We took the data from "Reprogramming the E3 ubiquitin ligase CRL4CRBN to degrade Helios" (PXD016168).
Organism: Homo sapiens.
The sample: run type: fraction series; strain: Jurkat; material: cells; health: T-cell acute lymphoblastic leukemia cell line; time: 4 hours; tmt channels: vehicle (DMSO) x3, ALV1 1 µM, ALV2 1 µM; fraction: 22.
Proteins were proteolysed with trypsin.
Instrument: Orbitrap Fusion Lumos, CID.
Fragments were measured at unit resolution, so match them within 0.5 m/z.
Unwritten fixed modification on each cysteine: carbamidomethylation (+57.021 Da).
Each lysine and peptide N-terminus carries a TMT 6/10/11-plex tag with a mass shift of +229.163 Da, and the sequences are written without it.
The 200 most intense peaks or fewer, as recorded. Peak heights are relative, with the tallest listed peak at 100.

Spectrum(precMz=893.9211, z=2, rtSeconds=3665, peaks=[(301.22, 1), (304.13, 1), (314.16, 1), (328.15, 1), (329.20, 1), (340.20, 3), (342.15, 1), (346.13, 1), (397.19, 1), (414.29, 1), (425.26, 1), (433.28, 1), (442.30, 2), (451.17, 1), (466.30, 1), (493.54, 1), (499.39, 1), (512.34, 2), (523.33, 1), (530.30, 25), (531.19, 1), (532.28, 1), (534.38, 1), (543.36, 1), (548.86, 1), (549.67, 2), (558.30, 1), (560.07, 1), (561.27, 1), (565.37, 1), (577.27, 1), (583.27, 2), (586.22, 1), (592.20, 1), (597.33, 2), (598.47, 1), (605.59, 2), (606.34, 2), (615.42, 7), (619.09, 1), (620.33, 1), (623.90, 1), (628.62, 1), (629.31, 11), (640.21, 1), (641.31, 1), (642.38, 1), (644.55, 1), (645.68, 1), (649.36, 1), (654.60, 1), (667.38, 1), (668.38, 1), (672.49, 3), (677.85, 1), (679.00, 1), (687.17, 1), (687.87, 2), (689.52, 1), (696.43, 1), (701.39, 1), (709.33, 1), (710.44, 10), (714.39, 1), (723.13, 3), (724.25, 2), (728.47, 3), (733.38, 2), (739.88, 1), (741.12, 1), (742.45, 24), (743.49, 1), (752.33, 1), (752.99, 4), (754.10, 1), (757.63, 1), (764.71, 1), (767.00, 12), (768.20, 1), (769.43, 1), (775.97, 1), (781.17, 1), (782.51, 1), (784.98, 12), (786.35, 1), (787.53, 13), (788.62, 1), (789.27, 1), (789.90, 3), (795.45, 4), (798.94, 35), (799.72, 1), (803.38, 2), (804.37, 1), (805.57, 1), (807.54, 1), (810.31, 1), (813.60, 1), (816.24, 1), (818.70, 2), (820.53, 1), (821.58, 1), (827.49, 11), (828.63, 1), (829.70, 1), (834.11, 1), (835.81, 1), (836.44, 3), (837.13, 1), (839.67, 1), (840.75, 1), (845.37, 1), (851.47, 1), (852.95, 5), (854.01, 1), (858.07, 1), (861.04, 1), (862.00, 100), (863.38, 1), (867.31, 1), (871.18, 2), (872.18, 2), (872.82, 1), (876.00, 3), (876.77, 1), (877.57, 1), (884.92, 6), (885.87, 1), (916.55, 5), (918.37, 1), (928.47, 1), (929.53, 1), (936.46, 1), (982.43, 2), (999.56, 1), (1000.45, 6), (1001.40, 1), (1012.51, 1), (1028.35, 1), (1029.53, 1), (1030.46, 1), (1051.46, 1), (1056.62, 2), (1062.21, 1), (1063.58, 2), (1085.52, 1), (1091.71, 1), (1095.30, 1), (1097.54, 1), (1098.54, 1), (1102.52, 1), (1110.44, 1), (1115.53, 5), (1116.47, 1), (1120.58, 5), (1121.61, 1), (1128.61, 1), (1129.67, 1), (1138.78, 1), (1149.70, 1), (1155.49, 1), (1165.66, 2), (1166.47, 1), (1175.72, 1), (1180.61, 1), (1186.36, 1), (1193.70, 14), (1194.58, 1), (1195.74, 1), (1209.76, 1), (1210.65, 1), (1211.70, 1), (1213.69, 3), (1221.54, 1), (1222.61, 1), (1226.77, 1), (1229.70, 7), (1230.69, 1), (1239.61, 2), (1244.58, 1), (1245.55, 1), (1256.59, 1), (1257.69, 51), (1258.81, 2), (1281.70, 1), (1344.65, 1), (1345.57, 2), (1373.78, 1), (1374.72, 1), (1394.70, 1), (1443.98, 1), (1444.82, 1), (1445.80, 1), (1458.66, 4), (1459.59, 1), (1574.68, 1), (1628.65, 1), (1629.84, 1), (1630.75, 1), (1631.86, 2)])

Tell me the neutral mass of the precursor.
Neutral mass: 1785.828 Da; formula: (m/z − 1.00728) × 2.

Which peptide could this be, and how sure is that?
VLTEDEM(+15.99)GHPEIGD
Probability correct: 0.99

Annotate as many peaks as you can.
530.30: y5+, 531.19: y5+ isotope, 629.31: b9++, 672.49: b4+, 742.45: b11++, 787.53: b5+, 788.62: b5+ isotope, 798.94: b12++, 827.49: b13++, 884.92: p-H2O++, 916.55: b6+, 1000.45: y9+, 1001.40: y9+ isotope, 1063.58: b7+, 1115.53: y10+, 1116.47: y10+ isotope, 1120.58: b8+, 1121.61: b8+ isotope, 1229.70: a9+, 1239.61: b9-H2O+, 1257.69: b9+, 1258.81: b9+ isotope, 1458.66: y13+, 1459.59: y13+ isotope

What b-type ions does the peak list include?
b4, b5, b6, b7, b8, b9, b11, b12 and b13.

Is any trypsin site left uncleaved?
Missed cleavages: none.

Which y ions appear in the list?
y5, y9, y10 and y13.